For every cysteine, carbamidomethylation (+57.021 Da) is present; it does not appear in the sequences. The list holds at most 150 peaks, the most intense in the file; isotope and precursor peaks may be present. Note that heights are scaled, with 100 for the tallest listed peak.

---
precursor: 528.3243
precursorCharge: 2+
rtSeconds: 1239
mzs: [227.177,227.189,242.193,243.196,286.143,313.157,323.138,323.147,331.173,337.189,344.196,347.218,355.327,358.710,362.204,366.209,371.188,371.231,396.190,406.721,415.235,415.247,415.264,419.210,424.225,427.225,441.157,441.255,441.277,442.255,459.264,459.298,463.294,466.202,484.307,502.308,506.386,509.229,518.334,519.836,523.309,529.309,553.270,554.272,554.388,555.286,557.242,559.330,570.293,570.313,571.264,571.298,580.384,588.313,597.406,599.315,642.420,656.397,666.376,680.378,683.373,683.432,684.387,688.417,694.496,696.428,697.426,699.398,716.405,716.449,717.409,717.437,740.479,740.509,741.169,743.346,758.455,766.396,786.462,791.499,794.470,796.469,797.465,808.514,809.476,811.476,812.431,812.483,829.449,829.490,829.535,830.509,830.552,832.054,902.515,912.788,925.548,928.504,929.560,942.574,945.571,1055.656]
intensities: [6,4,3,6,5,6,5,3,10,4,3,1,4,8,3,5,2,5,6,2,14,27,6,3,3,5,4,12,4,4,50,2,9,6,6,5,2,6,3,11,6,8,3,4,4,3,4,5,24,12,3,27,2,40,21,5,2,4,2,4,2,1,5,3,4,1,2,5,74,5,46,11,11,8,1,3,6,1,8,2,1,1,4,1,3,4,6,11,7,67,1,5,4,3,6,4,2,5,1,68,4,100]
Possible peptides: {"ILLKEPNTK": 0.95}
Calculated monoisotopic mass: 1054.6386 Da; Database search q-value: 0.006; Order not shown by the fragments: T8-K9
Explained peaks: 227.177 = b2, 286.143 = y5-NH3++, 313.157 = int(PNT), 344.196 = y3-H2O, 358.710 = y6++, 362.204 = y3, 371.231 = int(LKE), 415.247 = y7++, 441.255 = y4-H2O, 442.255 = y4-H2O M+1, 459.264 = y4, 570.293 = y5-H2O, 580.384 = b5-NH3, 588.313 = y5, 597.406 = b5, 716.405 = y6, 717.409 = y6 M+1, 808.514 = b7, 811.476 = y7-H2O, 829.490 = y7, 925.548 = y8-NH3, 942.574 = y8, 1055.656 = prec

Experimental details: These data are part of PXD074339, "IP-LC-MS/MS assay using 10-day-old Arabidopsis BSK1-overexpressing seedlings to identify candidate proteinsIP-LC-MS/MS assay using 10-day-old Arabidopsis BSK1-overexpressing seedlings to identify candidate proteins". Organism(s): Arabidopsis thaliana. Sample conditions: material: seedlings; time: 10 days; extract: anti-GFP immunoprecipitation. The enzyme used for digestion was trypsin. The instrument was timsTOF Pro, and the fragmentation method was CID.